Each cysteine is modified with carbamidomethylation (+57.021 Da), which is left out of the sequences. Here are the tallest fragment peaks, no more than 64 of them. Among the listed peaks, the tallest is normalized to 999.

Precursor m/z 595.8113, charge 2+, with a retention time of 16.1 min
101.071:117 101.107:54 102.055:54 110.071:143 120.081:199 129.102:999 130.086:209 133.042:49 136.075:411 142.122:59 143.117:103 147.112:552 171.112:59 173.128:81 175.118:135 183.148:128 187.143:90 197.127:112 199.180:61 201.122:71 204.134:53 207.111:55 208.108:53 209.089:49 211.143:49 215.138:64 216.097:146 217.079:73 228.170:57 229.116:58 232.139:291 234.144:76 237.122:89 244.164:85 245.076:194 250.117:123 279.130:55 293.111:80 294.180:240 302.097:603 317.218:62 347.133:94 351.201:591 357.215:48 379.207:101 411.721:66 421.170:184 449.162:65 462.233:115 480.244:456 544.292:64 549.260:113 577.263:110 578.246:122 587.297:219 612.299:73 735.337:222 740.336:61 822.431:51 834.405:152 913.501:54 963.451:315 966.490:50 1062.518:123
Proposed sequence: KVEVWTTDGR (prob. 0.99)
Mods: none; Calculated monoisotopic mass: 1189.6091 Da; Error: -0.9 ppm; Intensity explained: 24%; Measured neutral mass: 1189.608 Da; Order taken from the database: T6-D8
Peak identities: 175.118 y1 +R, 232.139 y2 +G, 549.260 y5 +TTD, 735.337 y6 +W, 834.405 y7 +V, 963.451 y8 +E, 1062.518 y9 +V, 228.170 b2 +KV, 357.215 b3 +E, 480.244 b8^2, 211.143 b2-NH3, 101.107 a1, 587.297 prec-NH3^2, 102.055 Imm-E

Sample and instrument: Source species: Arabidopsis thaliana. Anthers at flower stages 12-15 were collected; proteins were immunoprecipitated via the FLAG or GFP tag and analysed by LC-MS/MS on an LTQ instrument. Sample details: material: anthers; time: flower stage 12-15; genotype: wild type; extract: anti-FLAG immunoprecipitation. Enzymatic digestion was performed using trypsin. The mass spectrometer used was LTQ, with HCD as the fragmentation method.